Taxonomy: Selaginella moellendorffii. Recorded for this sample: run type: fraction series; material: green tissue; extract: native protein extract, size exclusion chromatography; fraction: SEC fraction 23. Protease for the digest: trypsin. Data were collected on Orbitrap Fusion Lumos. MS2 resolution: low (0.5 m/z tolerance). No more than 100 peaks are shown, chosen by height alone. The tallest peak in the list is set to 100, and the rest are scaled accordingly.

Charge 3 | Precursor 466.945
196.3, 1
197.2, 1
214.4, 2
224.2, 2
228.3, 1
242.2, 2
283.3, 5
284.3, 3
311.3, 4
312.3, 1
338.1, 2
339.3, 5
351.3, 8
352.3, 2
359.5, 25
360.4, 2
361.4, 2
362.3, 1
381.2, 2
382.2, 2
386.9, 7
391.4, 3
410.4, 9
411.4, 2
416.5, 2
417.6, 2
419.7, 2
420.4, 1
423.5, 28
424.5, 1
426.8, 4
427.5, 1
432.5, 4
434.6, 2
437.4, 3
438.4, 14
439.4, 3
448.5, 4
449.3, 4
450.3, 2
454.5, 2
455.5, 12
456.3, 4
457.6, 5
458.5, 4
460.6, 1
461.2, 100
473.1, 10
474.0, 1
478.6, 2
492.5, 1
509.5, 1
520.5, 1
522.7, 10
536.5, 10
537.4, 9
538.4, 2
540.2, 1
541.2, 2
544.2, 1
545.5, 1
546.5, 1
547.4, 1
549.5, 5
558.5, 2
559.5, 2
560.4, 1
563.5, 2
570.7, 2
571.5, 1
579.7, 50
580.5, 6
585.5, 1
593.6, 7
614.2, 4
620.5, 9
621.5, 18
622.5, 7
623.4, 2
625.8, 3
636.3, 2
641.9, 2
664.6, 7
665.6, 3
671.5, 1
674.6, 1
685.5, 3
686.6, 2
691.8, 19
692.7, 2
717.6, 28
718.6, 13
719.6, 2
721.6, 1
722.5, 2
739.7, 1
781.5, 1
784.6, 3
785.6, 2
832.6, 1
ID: QINVVKPGFQIR
Certainty: 0.99
Elemental formula: C64H107N19O16; Theoretical neutral mass: 1397.8143 Da; Explained intensity: 55%; Bond coverage: 6 of 11; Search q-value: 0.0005; Order not shown by the fragments: Q1-I2, G8-R12
Fragment assignments: {"620.5": "y5", "717.6": "y6 +P", "359.5": "y6^2+", "423.5": "y7^2+ +K", "473.1": "y8^2+ +V", "522.7": "y9^2+ +V", "579.7": "y10^2+ +N", "455.5": "b4", "437.4": "b4-18", "438.4": "b4-17", "536.5": "b5-18", "214.4": "a2", "461.2": "p-18^3+", "439.4": "b4-17 isotope", "718.6": "y6 isotope"}